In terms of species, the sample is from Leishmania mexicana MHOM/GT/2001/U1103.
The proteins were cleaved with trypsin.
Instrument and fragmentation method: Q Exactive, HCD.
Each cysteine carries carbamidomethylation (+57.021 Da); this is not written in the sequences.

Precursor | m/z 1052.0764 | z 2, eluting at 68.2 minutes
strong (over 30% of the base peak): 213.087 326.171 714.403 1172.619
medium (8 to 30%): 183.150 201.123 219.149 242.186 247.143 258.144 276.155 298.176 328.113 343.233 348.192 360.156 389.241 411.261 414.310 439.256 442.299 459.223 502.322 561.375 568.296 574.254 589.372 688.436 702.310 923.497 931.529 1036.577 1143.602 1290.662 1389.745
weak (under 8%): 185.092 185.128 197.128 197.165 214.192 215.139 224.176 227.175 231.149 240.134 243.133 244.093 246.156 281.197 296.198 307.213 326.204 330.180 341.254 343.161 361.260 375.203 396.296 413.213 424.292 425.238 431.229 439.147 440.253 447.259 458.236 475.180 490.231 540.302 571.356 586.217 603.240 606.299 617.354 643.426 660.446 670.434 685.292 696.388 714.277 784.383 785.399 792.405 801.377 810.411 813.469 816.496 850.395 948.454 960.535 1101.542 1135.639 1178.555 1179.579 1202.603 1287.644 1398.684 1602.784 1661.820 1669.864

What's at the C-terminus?
K, that is, lysine.

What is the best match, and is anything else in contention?
KLTVFVQDPDFVPDIIEK
How sure: confident, 99%

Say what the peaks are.
- 714.403: y6
- 213.087: int DP
- 326.171: int PDI
- 1172.619: y10
- 258.144: y2-H2O
- 360.156: int PDF
- 931.529: b8
- 502.322: y4
- 276.155: y2
- 389.241: y3
- 688.436: b6
- 439.256: int PDII
- 201.123: int TV
- 459.223: int PDFV
- 568.296: int PDIIE
- 348.192: int TVF
- 1389.745: b12
- 442.299: b4
- 589.372: b5
- 219.149: int VF-CO
- 247.143: int VF
- 1290.662: b11
- 414.310: a4
- 343.233: b3
- 242.186: b2
- 1143.602: b10
- 561.375: a5
- 328.113: int DPD
- 185.092: int DP-CO
- 424.292: b4-H2O
- 696.388: y6-H2O
- 660.446: a6
- 244.093: int QD
- 813.469: y7
- 447.259: int TVFV
- 960.535: y8
- 475.180: int DPDF
- 214.192: a2
- 425.238: int VPDI
- 215.139: int LT
- 243.133: int IE
- 343.161: int VQD
- 1287.644: y11
- 224.176: b2-H2O
- 375.203: int FVQ
- 490.231: int FVQD
- 197.128: int VP
- 617.354: y5
- 792.405: b14-H2O++
- 816.496: b7
- 330.180: int TVF-H2O
- 571.356: b5-H2O
- 670.434: b6-H2O
- 1398.684: y12-NH3
- 326.204: b3-NH3
- 227.175: int II

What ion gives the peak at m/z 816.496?
Peak m/z 816.496 -> b7: the first 7 residues (KLTVFVQ), charge 1+.

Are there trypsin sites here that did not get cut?
1 (after K1).

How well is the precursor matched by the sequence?
A theoretical m/z of 1052.0723 puts the error at +3.9 ppm.